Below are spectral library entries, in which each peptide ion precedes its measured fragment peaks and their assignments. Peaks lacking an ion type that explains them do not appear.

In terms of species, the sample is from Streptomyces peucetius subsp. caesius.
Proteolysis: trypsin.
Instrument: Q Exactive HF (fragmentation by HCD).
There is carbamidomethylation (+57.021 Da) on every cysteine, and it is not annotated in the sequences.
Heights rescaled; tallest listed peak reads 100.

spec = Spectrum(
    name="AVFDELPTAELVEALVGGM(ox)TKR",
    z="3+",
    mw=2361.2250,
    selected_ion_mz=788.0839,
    peaks=[(392.146, 100.0, "int. FDE"), (844.958, 89.1, "y16 2+ 13C"), (844.456, 77.1, "y16 2+"), (665.340, 73.0, "y6"), (171.113, 72.8, "b2"), (1077.573, 65.2, "y10"), (399.188, 64.6, "int. PTAE"), (512.275, 60.4, "int. PTAEL"), (812.455, 57.2, "y16-CH4SO 2+"), (764.410, 49.6, "y7"), (948.531, 47.0, "y9"), (1176.638, 45.6, "y11"), (1013.576, 42.8, "y10-CH4SO"), (601.341, 40.1, "y6-CH4SO"), (175.119, 36.9, "y1"), (611.341, 34.1, "int. PTAELV"), (877.491, 33.4, "y8"), (358.160, 30.4, "int. DEL"), (1112.646, 28.9, "y11-CH4SO"), (700.410, 28.0, "y7-CH4SO"), (1289.726, 27.3, "y12"), (314.173, 18.3, "int. AEL"), (252.135, 16.6, "int. PTA-H2O"), (270.146, 16.1, "int. PTA"), (1687.885, 16.0, "y16"), (1623.901, 14.4, "y16-CH4SO"), (505.231, 14.0, "int. FDEL"), (433.208, 13.7, "b4"), (901.004, 13.2, "y17 2+"), (413.237, 12.1, "int. AELV"), (1418.754, 12.0, "y13"), (562.254, 11.5, "b5"), (608.319, 11.3, "y5")]
)
P(correct): 99%

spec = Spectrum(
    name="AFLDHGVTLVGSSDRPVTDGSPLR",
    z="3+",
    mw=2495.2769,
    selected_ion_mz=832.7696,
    peaks=[(529.310, 100.0, "y5"), (957.010, 90.2, "y19 2+"), (191.118, 54.7, "a2"), (219.113, 53.3, "b2"), (878.964, 45.7, "y17 2+"), (175.119, 41.7, "y1"), (1025.538, 34.5, "y20 2+"), (549.307, 30.7, "y10 2+"), (722.368, 29.1, "y14 2+"), (556.290, 27.0, "a5"), (584.283, 25.9, "b5"), (928.494, 22.1, "y18 2+"), (941.512, 21.1, "y9"), (641.304, 21.0, "b6"), (827.096, 20.1, "p-NH3 3+"), (1083.056, 19.6, "y21 2+"), (771.897, 18.8, "y15 2+"), (253.093, 18.4, "int. DH"), (740.375, 17.8, "b7"), (828.443, 16.8, "y16 2+"), (760.063, 13.8, "y22 3+"), (368.230, 13.0, "y3-NH3"), (185.166, 12.8, "int. LV-CO"), (826.764, 10.0, "p-H2O 3+"), (366.178, 9.7, "int. LDH"), (183.149, 9.6, "int. PL-CO"), (1139.594, 9.3, "y22 2+"), (823.415, 9.0, "b8-H2O"), (745.384, 8.9, "y7"), (225.099, 8.2, "int. DH-CO"), (211.144, 8.2, "int. PL"), (213.160, 8.2, "int. LV"), (195.088, 7.9, "int. HG"), (712.374, 7.6, "a7"), (310.114, 7.3, "int. DHG"), (936.490, 6.9, "b9-H2O"), (778.396, 6.4, "b15 2+"), (954.502, 6.4, "b9"), (1097.609, 6.4, "y10"), (984.491, 6.2, "b19 2+"), (215.139, 6.2, "int. TL")]
)
P(correct): 99%